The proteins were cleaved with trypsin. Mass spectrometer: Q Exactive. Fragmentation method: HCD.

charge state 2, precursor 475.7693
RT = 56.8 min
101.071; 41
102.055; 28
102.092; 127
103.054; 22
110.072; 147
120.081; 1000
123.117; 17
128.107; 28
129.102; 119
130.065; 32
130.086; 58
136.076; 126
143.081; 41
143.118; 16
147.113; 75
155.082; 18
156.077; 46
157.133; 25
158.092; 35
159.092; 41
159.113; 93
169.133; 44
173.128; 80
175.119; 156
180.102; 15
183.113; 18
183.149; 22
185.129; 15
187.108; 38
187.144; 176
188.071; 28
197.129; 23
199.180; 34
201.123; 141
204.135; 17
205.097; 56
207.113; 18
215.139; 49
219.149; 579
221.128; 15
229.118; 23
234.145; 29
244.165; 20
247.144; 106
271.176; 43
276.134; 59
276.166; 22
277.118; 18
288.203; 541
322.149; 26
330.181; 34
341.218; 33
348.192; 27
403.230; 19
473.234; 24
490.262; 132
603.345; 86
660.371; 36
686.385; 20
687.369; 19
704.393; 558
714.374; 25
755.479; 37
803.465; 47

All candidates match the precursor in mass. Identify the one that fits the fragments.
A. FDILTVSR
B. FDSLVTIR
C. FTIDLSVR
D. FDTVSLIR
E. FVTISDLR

It's E: FVTISDLR.

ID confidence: 0.99
Assignments:
imm. F 120.081
y1-NH3 158.092
VT-CO internal 173.128
y1 175.119
VT-H2O internal 183.113
TI-CO internal 187.144
TI-H2O internal 197.129
VT internal 201.123
TI internal 215.139
a2 219.149
DL internal 229.118
b2 247.144
y2-NH3 271.176
y2 288.203
b3-H2O 330.181
b3 348.192
y3 403.230
y4-NH3 473.234
y4 490.262
y5 603.345
y6-H2O 686.385
y6-NH3 687.369
y6 704.393
y7 803.465